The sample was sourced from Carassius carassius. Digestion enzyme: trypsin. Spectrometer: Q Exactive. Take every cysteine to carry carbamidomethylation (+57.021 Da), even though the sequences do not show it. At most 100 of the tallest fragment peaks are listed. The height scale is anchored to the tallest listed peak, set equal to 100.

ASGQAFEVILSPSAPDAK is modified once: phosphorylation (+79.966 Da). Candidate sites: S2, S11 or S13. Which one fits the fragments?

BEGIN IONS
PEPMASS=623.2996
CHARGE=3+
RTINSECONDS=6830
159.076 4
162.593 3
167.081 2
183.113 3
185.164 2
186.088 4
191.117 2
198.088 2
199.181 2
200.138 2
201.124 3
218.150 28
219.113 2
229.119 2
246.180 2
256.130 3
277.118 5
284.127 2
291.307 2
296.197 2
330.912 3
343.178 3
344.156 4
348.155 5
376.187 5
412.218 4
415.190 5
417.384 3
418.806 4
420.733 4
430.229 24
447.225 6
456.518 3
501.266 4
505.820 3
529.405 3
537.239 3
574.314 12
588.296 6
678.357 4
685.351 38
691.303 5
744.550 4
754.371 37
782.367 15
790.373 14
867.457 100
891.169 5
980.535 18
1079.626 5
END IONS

Fits S11, not S13: y7++ at 343.178, y6 at 588.296 and y7 at 685.351. Agreement with b5 at 415.190, b7 at 691.303 and b8 at 790.373 is found for S11 but not for S2. Modification site S11, peptide ASGQAFEVILS(ph)PSAPDAK.

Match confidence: 0.99
What each peak is:
b2 159.076
int(GQ) 186.088
int(AF-CO) 191.117
b3-H2O 198.088
y2-H2O 200.138
y2-NH3 201.124
y2 218.150
int(AF) 219.113
int(EV) 229.119
int(PSA) 256.130
int(FE) 277.118
y7++ 343.178
b4 344.156
int(AFE) 348.155
int(FEV) 376.187
y4-H2O 412.218
b5 415.190
y4 430.229
int(AFEV) 447.225
y5 501.266
y6 588.296
y13-H3PO4++ 678.357
y7 685.351
b7 691.303
y8-H3PO4 754.371
b8 790.373
y9-H3PO4 867.457
y10-H3PO4 980.535